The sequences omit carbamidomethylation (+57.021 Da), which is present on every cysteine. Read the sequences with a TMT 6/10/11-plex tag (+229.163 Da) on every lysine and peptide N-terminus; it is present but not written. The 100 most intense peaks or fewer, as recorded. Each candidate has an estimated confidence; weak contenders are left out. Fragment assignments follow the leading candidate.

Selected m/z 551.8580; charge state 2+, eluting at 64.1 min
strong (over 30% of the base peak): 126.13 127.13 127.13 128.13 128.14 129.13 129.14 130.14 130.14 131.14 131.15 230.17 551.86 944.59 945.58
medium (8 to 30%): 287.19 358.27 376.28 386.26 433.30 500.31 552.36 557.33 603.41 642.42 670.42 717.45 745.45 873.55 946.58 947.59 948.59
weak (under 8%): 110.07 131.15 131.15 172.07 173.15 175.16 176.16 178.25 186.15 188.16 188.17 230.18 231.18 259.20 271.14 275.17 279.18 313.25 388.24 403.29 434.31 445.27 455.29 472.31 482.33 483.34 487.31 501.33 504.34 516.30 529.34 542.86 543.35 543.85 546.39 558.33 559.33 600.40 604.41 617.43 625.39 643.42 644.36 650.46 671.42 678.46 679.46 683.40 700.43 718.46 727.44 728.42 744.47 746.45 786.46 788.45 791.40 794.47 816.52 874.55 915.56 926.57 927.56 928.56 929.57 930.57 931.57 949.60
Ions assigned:
126.13  reporter
127.13  reporter
127.13  reporter
128.13  reporter
128.14  reporter
129.13  reporter
129.14  reporter
130.14  reporter
130.14  reporter
131.14  reporter
131.15  reporter
131.15  reporter
131.15  reporter
230.17  cleaved tag
231.18  cleaved tag iso1
259.20  a1
271.14  internal VNG
287.19  b1
358.27  a2
376.28  y1
386.26  b2
433.30  y2
434.31  y2 iso1
472.31  a3
500.31  b3
529.34  a4
542.86  p-H2O^2+
543.35  p-NH3^2+
543.85  p-NH3^2+ iso1
546.39  y3
551.86  p^2+
552.36  p^2+ iso1
557.33  b4
558.33  b4 iso1
603.41  y4
604.41  y4 iso1
642.42  a5
643.42  a5 iso1
670.42  b5
671.42  b5 iso1
700.43  y5-NH3
717.45  y5
718.46  y5 iso1
727.44  b6
816.52  y6
Top hit: GVNGLGK 0.99
Modifications: only the fixed ones
Bonds covered: 6 of 6
Source protein: ABC transporter related (Dhaf_3134, B8G096)
Location: 357-363
Protein's organism: Desulfitobacterium hafniense
Stretches of unproven order: none

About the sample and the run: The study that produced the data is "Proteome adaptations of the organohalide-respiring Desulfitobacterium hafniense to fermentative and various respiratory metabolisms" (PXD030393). Organism(s): Desulfitobacterium hafniense DCB-2. Recorded for this sample: strain: DCB-2; material: cells; extract: OFF-Gel peptide fraction; fraction: 12. Peptides were produced with trypsin as the protease. How were the spectra acquired? On Orbitrap Fusion Lumos, using HCD.